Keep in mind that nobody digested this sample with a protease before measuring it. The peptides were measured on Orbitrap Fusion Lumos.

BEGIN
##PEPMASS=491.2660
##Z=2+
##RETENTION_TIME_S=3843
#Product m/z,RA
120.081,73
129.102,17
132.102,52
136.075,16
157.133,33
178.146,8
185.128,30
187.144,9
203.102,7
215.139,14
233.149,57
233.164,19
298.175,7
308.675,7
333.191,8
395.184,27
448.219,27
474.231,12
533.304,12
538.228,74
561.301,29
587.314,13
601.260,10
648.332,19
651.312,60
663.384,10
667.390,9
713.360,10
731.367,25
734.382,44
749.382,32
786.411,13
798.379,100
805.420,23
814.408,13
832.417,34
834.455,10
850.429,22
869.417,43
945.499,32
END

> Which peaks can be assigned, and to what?
y1 (132.102); y2 (233.149); y8 (834.455); b3 (333.191); b4 (448.219); b5 (561.301); b6 (648.332); b7 (749.382); b8 (850.429); y2-H2O (215.139); b7-H2O (731.367); b8-H2O (832.417); a5 (533.304); F immonium (120.081)

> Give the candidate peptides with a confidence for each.
FGKDISTTL
Match confidence: 0.99
Runners-up: none found

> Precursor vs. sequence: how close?
The expected m/z is 491.2662, making the error -0.4 ppm.

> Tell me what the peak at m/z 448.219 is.
At m/z 448.219 the ion is b4, which denotes the first 4 residues (FGKD), charge 1+.

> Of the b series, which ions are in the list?
b3, b4, b5, b6, b7 and b8.

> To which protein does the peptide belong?
Heat shock protein 105 kDa (HSPH1, Q92598), residues 358 to 366.